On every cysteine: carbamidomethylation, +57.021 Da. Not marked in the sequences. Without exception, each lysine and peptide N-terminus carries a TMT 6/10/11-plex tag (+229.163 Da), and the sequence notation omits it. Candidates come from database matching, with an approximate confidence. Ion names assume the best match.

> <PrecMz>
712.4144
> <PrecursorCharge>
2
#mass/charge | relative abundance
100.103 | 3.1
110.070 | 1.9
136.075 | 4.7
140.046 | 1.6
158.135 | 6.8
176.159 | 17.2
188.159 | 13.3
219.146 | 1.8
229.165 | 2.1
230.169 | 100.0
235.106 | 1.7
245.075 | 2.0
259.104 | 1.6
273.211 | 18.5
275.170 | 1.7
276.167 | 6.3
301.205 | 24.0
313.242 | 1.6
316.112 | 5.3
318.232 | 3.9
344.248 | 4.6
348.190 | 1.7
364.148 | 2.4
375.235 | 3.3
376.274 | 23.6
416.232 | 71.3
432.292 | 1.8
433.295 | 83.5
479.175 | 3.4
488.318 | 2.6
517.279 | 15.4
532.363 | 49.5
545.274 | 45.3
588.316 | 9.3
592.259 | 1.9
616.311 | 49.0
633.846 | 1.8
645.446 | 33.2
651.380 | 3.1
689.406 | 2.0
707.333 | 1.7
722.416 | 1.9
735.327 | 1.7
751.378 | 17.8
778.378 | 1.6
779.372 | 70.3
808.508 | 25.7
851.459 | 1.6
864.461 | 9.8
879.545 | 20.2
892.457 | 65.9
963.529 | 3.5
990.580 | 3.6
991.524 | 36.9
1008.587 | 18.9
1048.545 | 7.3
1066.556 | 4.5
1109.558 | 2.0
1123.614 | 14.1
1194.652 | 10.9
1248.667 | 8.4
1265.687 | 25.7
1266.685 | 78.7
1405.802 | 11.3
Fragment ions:
mz,ion
376.274,y1 +K
433.295,y2 +G
532.363,y3 +V
645.446,y4 +L
808.508,y5 +Y
879.545,y6 +A
1008.587,y7 +E
1123.614,y8 +D
301.205,b1 +A
416.232,b2 +D
545.274,b3 +E
616.311,b4 +A
779.372,b5 +Y
892.457,b6 +L
991.524,b7 +V
1048.545,b8 +G
990.580,y7-H2O
273.211,a1
517.279,a3
588.316,a4
751.378,a5
864.461,a6
963.529,a7
235.106,internal AY
245.075,internal DE
316.112,internal DEA
348.190,internal AYL
364.148,internal EAY
479.175,internal DEAY
136.075,immonium Y
230.169,intact tag
Possible identities:
  ADEAYLVGK, 99%
Precursor error: +1.3 ppm | Matched intensity: 78% | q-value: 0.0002 | Neutral mass: 1422.814 Da | Residues the ladder does not order: none

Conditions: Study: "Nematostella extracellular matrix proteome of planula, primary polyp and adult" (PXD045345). Source species: Nematostella vectensis. Sample details: material: decellularized mesoglea (extracellular matrix). The protease here was trypsin. Data were collected on Q Exactive.